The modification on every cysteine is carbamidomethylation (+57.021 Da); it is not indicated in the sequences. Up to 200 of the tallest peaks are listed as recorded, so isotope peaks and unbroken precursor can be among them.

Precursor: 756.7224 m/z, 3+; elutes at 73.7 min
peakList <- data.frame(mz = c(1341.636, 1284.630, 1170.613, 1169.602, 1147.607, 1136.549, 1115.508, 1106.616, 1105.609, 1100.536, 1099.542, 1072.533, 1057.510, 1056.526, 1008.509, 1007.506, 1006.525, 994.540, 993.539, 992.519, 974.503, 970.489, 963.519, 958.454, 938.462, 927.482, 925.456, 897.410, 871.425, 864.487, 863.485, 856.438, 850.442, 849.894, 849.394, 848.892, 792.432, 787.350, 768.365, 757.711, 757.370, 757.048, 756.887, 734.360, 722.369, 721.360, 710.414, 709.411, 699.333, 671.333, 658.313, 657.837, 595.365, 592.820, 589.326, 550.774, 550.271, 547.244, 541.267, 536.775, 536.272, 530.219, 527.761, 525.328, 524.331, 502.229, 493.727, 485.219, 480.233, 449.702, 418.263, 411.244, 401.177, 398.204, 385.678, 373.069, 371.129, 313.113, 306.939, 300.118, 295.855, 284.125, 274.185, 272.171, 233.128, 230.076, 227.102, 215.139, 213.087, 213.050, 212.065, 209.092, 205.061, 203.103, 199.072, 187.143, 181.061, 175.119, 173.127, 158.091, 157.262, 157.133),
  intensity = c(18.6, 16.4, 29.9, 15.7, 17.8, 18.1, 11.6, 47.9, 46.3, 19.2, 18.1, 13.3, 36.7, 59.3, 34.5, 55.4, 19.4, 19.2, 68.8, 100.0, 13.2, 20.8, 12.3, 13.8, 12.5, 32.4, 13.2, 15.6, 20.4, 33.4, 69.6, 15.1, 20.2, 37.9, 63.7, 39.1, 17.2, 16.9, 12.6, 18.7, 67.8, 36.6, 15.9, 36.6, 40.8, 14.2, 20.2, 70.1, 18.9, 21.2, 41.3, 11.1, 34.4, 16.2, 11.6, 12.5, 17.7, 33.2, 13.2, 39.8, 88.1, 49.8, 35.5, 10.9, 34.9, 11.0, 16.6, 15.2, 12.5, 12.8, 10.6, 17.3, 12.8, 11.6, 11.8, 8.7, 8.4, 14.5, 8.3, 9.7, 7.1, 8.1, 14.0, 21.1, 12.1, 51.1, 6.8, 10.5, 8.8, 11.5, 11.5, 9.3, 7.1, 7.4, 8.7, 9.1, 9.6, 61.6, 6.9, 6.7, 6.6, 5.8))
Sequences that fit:
- DREEKEQALIEAM[+15.9949]NAIHVR, 0.90
Elemental formula: C94H158N30O33S
Precursor mass error: +5.5 ppm
Intensity explained: 39%
Backbone bonds with an ion: 15 of 18
Measured neutral mass: 2267.145 Da
Order taken from the database: D1-E3, Q7-A8
Fragment ions: {"175.119": "y1", "274.185": "y2", "411.244": "y3", "524.331": "y4", "595.365": "y5", "709.411": "y6", "856.438": "y7", "927.482": "y8", "1056.526": "y9", "1169.602": "y10", "401.177": "b3", "530.219": "b4", "658.313": "b5", "787.350": "b6", "493.727": "b8^2", "1099.542": "b9", "550.271": "b9^2", "671.333": "b11^2", "158.091": "y1-NH3", "863.485": "y8-CH4SO", "992.519": "y9-CH4SO", "1105.609": "y10-CH4SO", "897.410": "b7-H2O", "449.702": "b7-NH3^2", "485.219": "b8-NH3^2", "541.267": "b9-H2O^2", "550.774": "b9^2+i", "710.414": "y6+i", "864.487": "y8-CH4SO+i", "1100.536": "b9+i", "1106.616": "y10-CH4SO+i"}

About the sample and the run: This one is from Mytilus edulis. Recorded for this sample: material: digestive gland mitochondria; extract: phosphoprotein enrichment; treatment: hypoxia-reoxygenation (10 min anoxia, 15 min reoxygenation). The proteins were cleaved with trypsin. Which instrument? Q Exactive.